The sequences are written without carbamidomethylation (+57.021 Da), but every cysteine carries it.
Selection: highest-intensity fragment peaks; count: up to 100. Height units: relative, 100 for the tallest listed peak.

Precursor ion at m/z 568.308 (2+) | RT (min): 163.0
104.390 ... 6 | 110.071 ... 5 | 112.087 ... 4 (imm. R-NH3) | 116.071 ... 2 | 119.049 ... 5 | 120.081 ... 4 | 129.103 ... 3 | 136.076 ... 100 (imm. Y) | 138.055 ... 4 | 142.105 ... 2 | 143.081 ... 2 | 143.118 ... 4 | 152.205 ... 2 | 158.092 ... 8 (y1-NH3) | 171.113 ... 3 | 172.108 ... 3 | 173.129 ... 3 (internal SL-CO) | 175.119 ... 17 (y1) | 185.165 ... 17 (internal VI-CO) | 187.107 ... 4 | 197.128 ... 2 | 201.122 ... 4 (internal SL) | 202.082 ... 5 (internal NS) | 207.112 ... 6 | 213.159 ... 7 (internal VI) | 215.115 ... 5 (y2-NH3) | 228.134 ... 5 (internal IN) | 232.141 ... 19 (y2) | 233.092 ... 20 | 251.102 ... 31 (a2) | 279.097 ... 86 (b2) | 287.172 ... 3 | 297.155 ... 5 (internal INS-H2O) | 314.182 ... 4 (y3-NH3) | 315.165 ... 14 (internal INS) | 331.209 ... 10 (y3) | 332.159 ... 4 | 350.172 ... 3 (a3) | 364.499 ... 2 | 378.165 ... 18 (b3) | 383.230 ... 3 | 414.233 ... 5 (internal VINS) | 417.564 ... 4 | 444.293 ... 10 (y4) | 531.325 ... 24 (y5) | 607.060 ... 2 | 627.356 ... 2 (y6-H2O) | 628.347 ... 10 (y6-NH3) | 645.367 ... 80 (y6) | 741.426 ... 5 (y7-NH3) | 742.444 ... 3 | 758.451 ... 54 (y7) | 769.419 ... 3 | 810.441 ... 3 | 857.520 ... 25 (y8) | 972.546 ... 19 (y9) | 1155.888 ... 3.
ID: YDVINSLVGR
Assignment confidence: almost certain, 99%
Modifications: none
Molecular formula: C50H82N14O16
Theoretical neutral mass: 1134.6033 Da
Share of listed intensity explained: 85%
Cleavages seen: 9 of 9
Precursor neutral mass: 1134.601 Da

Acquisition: The sample was prepared from Bordetella bronchiseptica. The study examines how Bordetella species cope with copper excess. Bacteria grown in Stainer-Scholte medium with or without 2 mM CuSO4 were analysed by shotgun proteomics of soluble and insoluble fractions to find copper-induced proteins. Recorded for this sample: material: cells; medium: Stainer-Scholte medium. Peptides were generated by digestion with trypsin. Run on Q Exactive.